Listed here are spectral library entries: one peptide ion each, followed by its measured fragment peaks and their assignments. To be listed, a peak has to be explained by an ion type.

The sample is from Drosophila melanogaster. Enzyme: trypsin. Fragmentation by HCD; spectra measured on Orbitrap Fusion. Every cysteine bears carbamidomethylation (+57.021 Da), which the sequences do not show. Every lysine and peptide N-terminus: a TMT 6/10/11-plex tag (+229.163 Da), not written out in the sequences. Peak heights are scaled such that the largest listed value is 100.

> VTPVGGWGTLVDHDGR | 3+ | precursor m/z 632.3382
110.071	16	immonium H
158.092	6	y1-NH3
159.076	3	int(GT)
159.091	100	immonium W
175.119	6	y1
187.144	8	int(TL-CO)
215.139	3	int(TL)
216.112	5	int(GW-CO)
230.170	23	whole tag
232.140	52	y2
242.617	6	y4++
244.108	6	int(GW)
253.092	11	int(DH)
254.149	4	int(PVG)
300.130	5	y5++
301.244	7	a1
329.238	20	b1
330.141	3	y3-NH3
347.167	13	y3
349.665	7	y6++
368.121	4	int(DHD)
402.290	4	a2
412.275	8	b2-H2O
430.286	68	b2
467.196	3	y4-NH3
484.225	42	y4
598.411	12	a4
599.252	20	y5
626.406	19	b4
683.428	21	b5
698.321	25	y6
712.457	11	a6
740.449	48	b6
811.403	11	y7
898.535	5	a7
912.455	5	y8
926.527	3	b7
951.461	4	y9-H2O
952.467	4	y9-H2O M+1
969.474	16	y9
983.550	6	b8
1066.583	4	b9-H2O
Match probability: 0.99

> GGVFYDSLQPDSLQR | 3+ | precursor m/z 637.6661
120.081	36	immonium F
136.075	89	immonium Y
173.128	12	int(SL-CO)
175.119	39	y1
201.123	12	int(SL)
230.170	57	whole tag
242.150	10	int(LQ)
279.097	11	int(YD)
286.151	16	y2-NH3
344.213	13	b2
415.286	17	a3
443.281	55	b3
503.293	75	y4
562.356	15	a4
590.349	100	b4
618.320	14	y5
715.372	90	y6
725.419	10	a5
753.413	15	b5
826.404	19	y7-NH3
843.432	15	y7
868.439	65	b6
927.473	10	a7
937.462	33	b7-H2O
955.471	33	b7
Match probability: 0.99

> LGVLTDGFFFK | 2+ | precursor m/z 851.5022
120.081	31	immonium F
230.170	100	whole tag
315.260	10	a1
343.254	20	b1
376.275	37	y1
400.276	32	b2
471.350	17	a3
499.344	23	b3
523.343	17	y2
612.427	18	b4
670.412	11	y3
828.505	16	b6
842.498	14	precursor-H2O++
874.502	25	y5
1179.663	11	b9
1203.663	12	y8
Match probability: 0.99

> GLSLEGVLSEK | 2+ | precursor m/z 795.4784
230.170	100	whole tag
287.191	18	b1
372.281	16	a2
376.275	29	y1
400.275	17	b2
459.313	7	a3
487.307	28	b3
505.318	14	y2
572.400	6	a4
582.382	6	b4-H2O
592.351	27	y3
600.392	16	b4
705.433	18	y4
729.435	19	b5
786.456	32	b6
857.528	21	a7
861.522	25	y6
885.523	25	b7
990.567	20	y7
998.608	22	b8
1085.638	9	b9
1103.647	6	y8
1190.684	13	y9
Match probability: 0.99